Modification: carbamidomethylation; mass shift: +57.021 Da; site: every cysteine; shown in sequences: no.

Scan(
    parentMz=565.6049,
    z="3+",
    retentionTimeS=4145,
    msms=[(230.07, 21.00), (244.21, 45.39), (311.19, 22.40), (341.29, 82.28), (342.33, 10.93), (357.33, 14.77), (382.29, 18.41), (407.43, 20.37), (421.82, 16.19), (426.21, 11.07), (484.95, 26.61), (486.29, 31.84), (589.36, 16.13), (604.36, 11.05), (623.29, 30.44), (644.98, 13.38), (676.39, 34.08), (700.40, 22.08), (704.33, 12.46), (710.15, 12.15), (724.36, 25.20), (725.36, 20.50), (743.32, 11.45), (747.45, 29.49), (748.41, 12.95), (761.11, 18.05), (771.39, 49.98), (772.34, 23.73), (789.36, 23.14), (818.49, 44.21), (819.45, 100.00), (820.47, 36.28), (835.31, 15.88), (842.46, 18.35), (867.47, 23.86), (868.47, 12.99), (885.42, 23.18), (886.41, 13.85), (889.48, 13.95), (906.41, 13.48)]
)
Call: IRDTDVAAETSEMTR
ID confidence: 0.99
Chemical formula: C67H115N21O28S | Precursor mass error: -0.7 ppm | Precursor neutral mass: 1693.793 Da | Stretches of unproven order: I1-V6, S11-E12, M13-T14
Assigned peaks: 623.29 [y5+] | 724.36 [y6+] | 700.40 [b6+] | 771.39 [b7+] | 842.46 [b8+] | 421.82 [b8++] | 644.98 [b12++] | 761.11 [b14++] | 906.41 [y8-H2O+] | 357.33 [a3+] | 486.29 [b4+ or b9++] | 772.34 [b7+ 13C]

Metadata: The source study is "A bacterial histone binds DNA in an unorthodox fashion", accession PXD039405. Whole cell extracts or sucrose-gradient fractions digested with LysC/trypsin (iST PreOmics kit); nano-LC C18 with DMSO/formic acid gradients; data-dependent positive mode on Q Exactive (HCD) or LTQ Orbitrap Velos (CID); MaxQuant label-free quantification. The digestion used trypsin. Frag. method: CID. Expect fragment mass errors of up to 0.5 m/z.